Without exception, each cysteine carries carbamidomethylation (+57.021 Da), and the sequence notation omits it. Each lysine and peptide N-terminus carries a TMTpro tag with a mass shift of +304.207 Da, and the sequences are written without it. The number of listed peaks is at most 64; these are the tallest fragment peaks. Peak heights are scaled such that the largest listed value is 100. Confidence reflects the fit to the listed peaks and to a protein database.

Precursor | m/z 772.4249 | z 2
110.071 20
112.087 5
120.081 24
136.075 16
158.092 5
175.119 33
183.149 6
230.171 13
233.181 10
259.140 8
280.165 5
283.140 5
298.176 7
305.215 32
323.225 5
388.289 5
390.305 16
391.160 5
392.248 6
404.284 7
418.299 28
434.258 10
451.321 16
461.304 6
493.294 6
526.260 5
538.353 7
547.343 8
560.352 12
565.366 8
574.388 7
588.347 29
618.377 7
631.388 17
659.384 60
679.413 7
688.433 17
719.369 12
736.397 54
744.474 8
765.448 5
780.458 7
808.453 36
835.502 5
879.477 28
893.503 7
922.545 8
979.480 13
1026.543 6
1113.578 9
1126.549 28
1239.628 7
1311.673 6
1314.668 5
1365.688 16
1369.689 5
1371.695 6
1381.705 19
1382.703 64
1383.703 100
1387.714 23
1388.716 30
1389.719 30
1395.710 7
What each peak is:
immonium R-NH3	112.087
immonium F	120.081
immonium Y	136.075
y1-NH3	158.092
y1	175.119
y2-NH3	259.140
internal PLS-H2O	280.165
internal PLS	298.176
whole tag	305.215
a1	390.305
internal FGGE	391.160
b1	418.299
y4	526.260
b2	565.366
b4	679.413
y6-NH3	719.369
y6	736.397
a5	780.458
b5	808.453
y9	979.480
y10	1126.549
Top candidate: LFGGEPLSYTR
Reliability: 99%
Next best: -
Modified residues: only the fixed ones | Formula: C65[13C]7H111N15[15N]2O20 | Cleavages seen: 6 of 10 | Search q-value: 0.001 | Protein match: Transferrin receptor protein 1 (TFRC, P02786) | Species: Homo sapiens | Observed mass: 1542.835 Da

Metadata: Taxon: Homo sapiens. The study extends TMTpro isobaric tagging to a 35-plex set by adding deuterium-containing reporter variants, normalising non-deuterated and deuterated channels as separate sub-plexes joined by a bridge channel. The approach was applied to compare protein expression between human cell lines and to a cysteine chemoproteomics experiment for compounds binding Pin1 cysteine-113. Experimental condition: material: cells. Cleavage enzyme: trypsin. Fragmentation = HCD.